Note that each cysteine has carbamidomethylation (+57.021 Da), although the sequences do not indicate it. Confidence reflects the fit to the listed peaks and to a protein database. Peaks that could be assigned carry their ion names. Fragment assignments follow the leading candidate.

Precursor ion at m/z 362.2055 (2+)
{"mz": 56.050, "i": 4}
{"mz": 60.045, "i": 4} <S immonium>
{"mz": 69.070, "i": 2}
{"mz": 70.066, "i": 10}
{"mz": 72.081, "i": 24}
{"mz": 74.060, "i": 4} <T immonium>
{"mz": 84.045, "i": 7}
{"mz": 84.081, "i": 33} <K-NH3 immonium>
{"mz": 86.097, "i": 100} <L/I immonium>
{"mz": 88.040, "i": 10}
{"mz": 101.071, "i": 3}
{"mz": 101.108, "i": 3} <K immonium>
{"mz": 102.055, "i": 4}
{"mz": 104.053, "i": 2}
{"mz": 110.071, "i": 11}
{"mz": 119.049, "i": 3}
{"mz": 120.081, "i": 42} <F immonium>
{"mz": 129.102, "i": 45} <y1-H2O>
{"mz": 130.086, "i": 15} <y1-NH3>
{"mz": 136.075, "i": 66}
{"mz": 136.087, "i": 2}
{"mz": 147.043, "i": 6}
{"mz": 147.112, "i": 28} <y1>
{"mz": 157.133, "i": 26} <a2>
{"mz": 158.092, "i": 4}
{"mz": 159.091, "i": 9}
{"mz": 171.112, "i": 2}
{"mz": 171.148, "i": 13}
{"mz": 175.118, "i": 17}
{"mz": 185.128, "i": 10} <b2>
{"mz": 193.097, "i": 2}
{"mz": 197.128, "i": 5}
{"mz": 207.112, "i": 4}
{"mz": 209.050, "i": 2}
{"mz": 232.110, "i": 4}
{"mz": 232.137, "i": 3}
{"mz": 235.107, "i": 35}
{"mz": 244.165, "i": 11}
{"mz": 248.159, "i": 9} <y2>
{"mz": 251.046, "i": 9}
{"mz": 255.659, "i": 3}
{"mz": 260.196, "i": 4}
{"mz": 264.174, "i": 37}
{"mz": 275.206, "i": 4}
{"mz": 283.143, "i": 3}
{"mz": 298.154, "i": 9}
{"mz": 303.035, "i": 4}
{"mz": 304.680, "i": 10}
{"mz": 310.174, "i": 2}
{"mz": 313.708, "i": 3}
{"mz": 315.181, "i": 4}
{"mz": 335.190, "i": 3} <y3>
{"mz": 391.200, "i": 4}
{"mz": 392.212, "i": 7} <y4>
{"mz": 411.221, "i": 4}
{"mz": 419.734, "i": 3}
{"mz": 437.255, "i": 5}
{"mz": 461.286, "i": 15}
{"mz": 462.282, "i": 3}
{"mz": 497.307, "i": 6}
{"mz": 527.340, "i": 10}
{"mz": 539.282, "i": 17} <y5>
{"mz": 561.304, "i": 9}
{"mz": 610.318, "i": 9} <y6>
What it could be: {"LAFGSTK": "99%"}
Matched intensity: 46%
Backbone bonds with an ion: 6 of 6
From protein: Mitochondrial-processing peptidase subunit alpha (100120518, A0A7M6W5R0)
Taxon: Nasonia vitripennis
Observed mass: 722.396 Da
Order not shown by the fragments: none

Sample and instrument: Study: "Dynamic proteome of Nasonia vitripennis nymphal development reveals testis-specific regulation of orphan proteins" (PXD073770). Sample from Nasonia vitripennis. Protease: trypsin. The instrument in this experiment was Q Exactive HF.